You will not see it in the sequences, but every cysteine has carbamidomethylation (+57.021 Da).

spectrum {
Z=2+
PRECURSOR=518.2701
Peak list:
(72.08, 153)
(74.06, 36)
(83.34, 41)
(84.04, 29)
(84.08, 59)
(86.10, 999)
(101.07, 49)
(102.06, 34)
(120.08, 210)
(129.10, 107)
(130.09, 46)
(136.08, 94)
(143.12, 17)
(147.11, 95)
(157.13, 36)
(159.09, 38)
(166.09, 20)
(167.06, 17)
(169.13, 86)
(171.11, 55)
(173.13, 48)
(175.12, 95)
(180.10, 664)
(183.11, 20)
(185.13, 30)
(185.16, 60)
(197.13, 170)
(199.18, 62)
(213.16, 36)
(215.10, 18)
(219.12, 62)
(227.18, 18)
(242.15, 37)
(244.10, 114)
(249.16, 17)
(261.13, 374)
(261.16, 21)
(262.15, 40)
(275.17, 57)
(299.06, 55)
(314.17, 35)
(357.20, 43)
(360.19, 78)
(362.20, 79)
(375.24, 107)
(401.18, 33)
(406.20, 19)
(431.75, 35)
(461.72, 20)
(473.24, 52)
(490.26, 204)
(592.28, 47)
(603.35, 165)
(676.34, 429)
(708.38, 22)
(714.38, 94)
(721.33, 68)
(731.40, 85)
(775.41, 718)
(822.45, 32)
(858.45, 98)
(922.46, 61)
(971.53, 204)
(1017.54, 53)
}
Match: LM[Oxidation]VWDLSR
Est. probability: 0.99
Could also be: nothing close
Modifications: oxidation on M2
Formula: C46H74N12O13S
Calculated monoisotopic mass: 1034.5219 Da
Precursor error: +3.6 ppm
Intensity explained: 52%
Neutral mass: 1034.526 Da
Stretches of unproven order: none
What each peak is: imm(V) at 72.08, imm(L/I) at 86.10, imm(W) at 159.09, y(1) at 175.12, b(2)-CH4SO at 197.13, b(2) at 261.13, y(2) at 262.15, b(3) at 360.19, y(3) at 375.24, int. VWD at 401.18, y(7)^2 at 461.72, y(4)-NH3 at 473.24, y(4) at 490.26, y(5) at 676.34, y(6) at 775.41, y(7)-CH4SO at 858.45

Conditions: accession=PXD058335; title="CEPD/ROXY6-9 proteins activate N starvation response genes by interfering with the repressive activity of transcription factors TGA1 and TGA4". Derived from Arabidopsis thaliana. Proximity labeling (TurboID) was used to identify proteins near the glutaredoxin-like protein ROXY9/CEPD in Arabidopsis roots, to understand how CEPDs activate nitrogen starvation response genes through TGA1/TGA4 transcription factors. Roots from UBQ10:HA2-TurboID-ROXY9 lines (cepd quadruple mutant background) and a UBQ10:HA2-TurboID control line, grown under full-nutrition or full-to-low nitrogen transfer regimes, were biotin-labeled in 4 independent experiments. Conditions of this sample: strain: Col-0; material: root; treatment: biotin 150 µM, 1 h; extract: streptavidin pull-down of biotinylated proteins. Digestion was done with trypsin. Acquisition was done on Q Exactive HF. Multiply charged fragments may be listed at their singly charged m/z, since the data were charge-deconvoluted.